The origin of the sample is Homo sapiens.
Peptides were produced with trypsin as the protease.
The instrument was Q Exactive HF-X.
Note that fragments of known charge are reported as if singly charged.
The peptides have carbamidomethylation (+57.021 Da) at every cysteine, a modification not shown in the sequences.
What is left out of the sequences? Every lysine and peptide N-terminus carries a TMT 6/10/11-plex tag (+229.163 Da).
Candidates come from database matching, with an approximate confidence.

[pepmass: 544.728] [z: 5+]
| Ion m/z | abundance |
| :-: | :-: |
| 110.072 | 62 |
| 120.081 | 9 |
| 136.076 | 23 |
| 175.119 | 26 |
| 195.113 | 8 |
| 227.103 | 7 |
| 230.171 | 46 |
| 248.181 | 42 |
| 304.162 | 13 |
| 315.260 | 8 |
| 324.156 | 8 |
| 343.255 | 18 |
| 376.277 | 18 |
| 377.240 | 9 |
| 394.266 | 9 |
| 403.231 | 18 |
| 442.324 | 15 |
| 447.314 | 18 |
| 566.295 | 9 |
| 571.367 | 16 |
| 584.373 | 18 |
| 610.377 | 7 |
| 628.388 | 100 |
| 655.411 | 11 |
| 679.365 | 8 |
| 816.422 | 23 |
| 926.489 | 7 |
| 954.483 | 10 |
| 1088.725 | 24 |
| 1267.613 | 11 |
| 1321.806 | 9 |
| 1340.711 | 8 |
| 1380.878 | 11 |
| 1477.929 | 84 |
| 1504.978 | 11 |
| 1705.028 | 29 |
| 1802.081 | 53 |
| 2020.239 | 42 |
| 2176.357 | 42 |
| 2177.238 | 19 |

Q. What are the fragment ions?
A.
y1 +K: 376.277
y2 +A: 447.314
y3 +H: 584.373
y4 +A: 655.411
y9: 1380.878
y10 +P: 1477.929
b1 +L: 343.255
b2 +V: 442.324
b3 +E: 571.367
b4 +G: 628.388
b4-H2O: 610.377
a1: 315.260
PP internal: 195.113
PE internal: 227.103
PPE internal: 324.156
immonium H: 110.072
cleaved tag: 230.171

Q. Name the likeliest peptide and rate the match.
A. LVEGPPPPPEPPKTAVAHAK [near certain, 99%]